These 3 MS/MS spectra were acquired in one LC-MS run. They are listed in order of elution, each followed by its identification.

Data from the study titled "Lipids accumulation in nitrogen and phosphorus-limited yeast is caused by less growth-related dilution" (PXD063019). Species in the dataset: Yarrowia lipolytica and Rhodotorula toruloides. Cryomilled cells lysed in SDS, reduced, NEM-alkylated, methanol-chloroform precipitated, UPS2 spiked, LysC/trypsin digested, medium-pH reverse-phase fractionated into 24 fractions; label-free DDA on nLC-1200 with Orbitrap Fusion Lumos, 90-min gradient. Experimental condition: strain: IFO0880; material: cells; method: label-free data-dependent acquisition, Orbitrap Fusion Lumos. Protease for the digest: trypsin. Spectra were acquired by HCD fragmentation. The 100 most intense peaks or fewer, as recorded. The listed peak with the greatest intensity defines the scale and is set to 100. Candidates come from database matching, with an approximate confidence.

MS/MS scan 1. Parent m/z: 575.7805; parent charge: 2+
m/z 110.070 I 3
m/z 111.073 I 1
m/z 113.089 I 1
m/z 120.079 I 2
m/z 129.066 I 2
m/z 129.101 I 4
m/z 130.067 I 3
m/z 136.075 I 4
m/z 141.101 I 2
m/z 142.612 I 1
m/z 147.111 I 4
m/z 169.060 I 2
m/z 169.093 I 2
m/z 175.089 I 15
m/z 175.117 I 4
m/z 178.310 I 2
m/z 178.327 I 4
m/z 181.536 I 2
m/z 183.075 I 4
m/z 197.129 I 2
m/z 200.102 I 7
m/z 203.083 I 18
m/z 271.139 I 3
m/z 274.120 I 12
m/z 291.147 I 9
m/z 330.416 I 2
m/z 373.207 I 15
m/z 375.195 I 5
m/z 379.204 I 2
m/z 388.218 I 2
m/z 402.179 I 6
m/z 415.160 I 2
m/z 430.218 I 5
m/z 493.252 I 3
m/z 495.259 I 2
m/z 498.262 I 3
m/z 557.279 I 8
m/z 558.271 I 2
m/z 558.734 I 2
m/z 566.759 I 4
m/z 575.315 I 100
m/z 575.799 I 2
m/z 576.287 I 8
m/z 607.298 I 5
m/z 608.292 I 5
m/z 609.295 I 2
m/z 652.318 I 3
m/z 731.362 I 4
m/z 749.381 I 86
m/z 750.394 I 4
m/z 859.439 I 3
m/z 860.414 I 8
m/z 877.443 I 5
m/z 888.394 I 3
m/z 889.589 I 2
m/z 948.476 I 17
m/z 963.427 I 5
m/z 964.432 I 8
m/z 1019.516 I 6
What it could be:
1) MAAQPTYSGPK: 99%
Fragment matches: y1-H2O at 129.101, immonium Y at 136.075, y1 at 147.111, a2 at 175.089, internal AQ at 200.102, b2 at 203.083, internal AAQ at 271.139, b3 at 274.120, y7++ at 375.195, y4 at 388.218, b4 at 402.179, y8-H2O++ at 430.218, y6 at 652.318, y7-H2O at 731.362, y7 at 749.381, y8-H2O at 859.439, y8-NH3 at 860.414, y8 at 877.443, y9 at 948.476, y10 at 1019.516

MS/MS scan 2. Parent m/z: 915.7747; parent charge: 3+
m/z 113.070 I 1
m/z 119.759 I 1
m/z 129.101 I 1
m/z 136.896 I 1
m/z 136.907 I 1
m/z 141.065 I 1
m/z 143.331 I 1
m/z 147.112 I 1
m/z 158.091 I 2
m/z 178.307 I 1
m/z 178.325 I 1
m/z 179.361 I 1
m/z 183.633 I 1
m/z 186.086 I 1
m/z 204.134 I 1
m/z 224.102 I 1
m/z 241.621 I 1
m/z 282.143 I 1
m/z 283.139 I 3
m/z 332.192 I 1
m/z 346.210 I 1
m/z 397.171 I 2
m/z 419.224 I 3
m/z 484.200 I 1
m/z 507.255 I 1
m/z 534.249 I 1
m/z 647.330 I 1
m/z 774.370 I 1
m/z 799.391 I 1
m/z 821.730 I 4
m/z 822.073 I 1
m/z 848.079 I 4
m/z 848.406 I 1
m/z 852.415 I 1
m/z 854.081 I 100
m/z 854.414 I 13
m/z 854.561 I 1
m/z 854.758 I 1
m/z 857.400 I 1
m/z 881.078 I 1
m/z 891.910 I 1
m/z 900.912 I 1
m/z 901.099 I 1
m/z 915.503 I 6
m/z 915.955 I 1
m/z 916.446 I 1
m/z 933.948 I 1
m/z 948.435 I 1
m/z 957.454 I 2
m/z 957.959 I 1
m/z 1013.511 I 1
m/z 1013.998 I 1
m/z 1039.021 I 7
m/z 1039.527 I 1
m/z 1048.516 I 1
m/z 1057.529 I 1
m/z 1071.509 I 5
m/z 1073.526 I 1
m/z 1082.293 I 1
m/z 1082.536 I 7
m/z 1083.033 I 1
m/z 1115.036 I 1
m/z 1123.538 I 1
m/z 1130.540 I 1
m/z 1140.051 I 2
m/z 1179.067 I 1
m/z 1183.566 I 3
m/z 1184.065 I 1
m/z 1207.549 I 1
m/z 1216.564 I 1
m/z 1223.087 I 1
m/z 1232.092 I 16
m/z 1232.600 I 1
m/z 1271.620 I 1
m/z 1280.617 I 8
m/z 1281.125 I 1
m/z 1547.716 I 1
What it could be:
1) NAPPSDSPLYRPPSSMGGSSILDSQGK: 90%
Fragment matches: y1-H2O at 129.101, y1 at 147.112, a2 at 158.091, b2 at 186.086, y2 at 204.134, internal PPS at 282.143, b3 at 283.139, y3 at 332.192, internal PPSD at 397.171, y4 at 419.224, internal PPSDS at 484.200, y5 at 534.249, y6 at 647.330, y16++ at 774.370, y24+++ at 821.730, y17++ at 852.415, y25+++ at 854.081, y25+++ iso1 at 854.414, y18++ at 933.948, y20++ at 1039.021, y20++ iso1 at 1039.527, y11 at 1048.516, y21-H2O++ at 1073.526, y21++ at 1082.536, y21++ iso1 at 1083.033, y22++ at 1140.051, y23++ at 1183.566, y23++ iso1 at 1184.065, y24-H2O++ at 1223.087, y24++ at 1232.092, y24++ iso1 at 1232.600, y25++ at 1280.617, y25++ iso1 at 1281.125

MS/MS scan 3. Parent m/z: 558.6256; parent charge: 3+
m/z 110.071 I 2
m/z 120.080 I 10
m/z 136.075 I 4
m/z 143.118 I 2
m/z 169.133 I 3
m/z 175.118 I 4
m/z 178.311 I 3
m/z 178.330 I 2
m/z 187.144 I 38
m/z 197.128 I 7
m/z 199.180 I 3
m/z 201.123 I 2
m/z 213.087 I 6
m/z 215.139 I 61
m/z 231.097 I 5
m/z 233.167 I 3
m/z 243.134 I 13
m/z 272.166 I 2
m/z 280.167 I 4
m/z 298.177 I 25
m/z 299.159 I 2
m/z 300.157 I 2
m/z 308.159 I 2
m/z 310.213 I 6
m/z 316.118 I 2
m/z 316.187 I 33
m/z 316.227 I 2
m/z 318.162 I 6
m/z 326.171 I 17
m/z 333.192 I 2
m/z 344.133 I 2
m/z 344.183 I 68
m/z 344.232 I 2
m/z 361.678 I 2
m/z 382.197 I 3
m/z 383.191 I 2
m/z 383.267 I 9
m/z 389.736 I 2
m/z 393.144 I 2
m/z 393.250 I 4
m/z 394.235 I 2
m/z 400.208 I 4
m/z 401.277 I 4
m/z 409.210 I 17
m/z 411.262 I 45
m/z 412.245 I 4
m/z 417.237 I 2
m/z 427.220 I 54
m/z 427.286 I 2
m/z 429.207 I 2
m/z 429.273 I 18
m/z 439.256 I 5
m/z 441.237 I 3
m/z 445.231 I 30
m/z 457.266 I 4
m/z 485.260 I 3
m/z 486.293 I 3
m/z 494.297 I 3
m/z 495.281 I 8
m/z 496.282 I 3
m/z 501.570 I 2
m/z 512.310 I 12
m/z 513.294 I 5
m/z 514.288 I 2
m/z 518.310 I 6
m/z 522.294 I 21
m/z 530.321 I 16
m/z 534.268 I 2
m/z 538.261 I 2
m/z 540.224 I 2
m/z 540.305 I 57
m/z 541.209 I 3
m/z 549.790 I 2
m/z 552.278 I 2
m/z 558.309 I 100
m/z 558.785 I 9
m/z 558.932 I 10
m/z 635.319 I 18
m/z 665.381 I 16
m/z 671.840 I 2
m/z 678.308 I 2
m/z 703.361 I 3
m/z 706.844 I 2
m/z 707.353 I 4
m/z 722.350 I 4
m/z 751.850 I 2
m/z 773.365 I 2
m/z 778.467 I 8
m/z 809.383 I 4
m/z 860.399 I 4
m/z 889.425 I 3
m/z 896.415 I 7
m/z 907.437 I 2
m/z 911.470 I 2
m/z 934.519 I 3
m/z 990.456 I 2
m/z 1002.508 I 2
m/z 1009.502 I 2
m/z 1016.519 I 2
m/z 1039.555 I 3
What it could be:
1) RFTIFLSSSPAEYR: 90%
Fragment matches: immonium F at 120.080, immonium Y at 136.075, y1 at 175.118, y5++ at 318.162, b5++ at 333.192, y6++ at 361.678, b6++ at 389.736, b4 at 518.310, y4 at 538.261, y5 at 635.319, b5 at 665.381, y6 at 722.350, b6 at 778.467, y7 at 809.383, y8 at 896.415, b8-H2O at 934.519, y9 at 1009.502, b9 at 1039.555